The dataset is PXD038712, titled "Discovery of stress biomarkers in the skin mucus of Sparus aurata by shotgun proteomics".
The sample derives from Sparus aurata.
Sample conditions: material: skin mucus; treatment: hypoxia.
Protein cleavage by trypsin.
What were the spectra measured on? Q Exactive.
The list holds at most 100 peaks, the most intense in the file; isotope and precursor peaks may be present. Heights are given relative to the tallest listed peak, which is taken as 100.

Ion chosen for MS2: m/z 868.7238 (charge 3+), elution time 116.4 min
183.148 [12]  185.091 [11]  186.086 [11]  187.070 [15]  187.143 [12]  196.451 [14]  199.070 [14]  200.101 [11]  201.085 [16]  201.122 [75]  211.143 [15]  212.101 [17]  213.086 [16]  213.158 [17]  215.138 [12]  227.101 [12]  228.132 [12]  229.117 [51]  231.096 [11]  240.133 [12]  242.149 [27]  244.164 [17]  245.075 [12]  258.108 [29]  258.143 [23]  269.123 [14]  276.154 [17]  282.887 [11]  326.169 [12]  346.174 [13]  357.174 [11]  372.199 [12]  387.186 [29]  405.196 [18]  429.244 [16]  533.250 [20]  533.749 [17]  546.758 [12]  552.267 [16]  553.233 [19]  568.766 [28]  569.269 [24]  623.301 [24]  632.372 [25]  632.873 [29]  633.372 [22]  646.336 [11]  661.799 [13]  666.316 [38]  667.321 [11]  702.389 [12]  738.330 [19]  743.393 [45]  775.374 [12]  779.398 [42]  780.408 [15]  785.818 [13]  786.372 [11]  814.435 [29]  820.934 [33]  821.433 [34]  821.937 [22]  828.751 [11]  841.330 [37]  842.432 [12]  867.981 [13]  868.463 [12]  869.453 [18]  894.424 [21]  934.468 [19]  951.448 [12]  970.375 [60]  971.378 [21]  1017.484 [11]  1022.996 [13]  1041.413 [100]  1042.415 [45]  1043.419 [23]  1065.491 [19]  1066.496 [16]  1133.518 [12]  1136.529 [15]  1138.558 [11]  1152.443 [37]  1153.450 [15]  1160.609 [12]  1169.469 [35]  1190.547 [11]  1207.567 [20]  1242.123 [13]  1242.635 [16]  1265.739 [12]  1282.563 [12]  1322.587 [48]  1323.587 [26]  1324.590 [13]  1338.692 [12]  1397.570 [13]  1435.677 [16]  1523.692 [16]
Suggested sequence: AENTHILDGNAADLQAECDAFEEK
Estimated confidence: almost certain, 99%
Not ruled out: none in contention
Modified residues: none
Formula: C108H166N30O43S
Calculated mass: 2603.1446 Da
Mass error: +1.9 ppm
Explained intensity: 60%
Bond coverage: 19 of 23
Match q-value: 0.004
Neutral mass: 2603.150 Da
Stretches of unproven order: A1-E2, N3-H5, E23-K24
Fragment matches: internal-NA at 186.086; internal-AD at 187.070; internal-QA at 200.101; b(2) at 201.085; internal-LD-CO at 201.122; internal-LD at 229.117; internal-LQ at 242.149; internal-AAD at 258.108; y(2)-H2O at 258.143; y(2) at 276.154; internal-DLQ at 357.174; y(3)-H2O at 387.186; y(3) at 405.196; b(10)^2 at 533.250; b(10)^2 isotope at 533.749; y(4) at 552.267; b(5) at 553.233; b(11)^2 at 568.766; b(11)^2 isotope at 569.269; y(5) at 623.301; b(13)^2 at 661.799; b(6) at 666.316; b(6) isotope at 667.321; y(6) at 738.330; b(7) at 779.398; b(7) isotope at 780.408; y(7) at 841.330; b(8) at 894.424; b(9) at 951.448; y(8) at 970.375; y(8) isotope at 971.378; y(9) at 1041.413; y(9) isotope at 1042.415; y(9) 2nd isotope at 1043.419; b(10) at 1065.491; b(10) isotope at 1066.496; b(11) at 1136.529; y(10)-NH3 at 1152.443; y(10)-NH3 isotope at 1153.450; y(10) at 1169.469; b(12)-NH3 at 1190.547; b(12) at 1207.567; y(11) at 1282.563; b(13) at 1322.587; b(13) isotope at 1323.587; b(13) 2nd isotope at 1324.590; y(12) at 1397.570; b(14) at 1435.677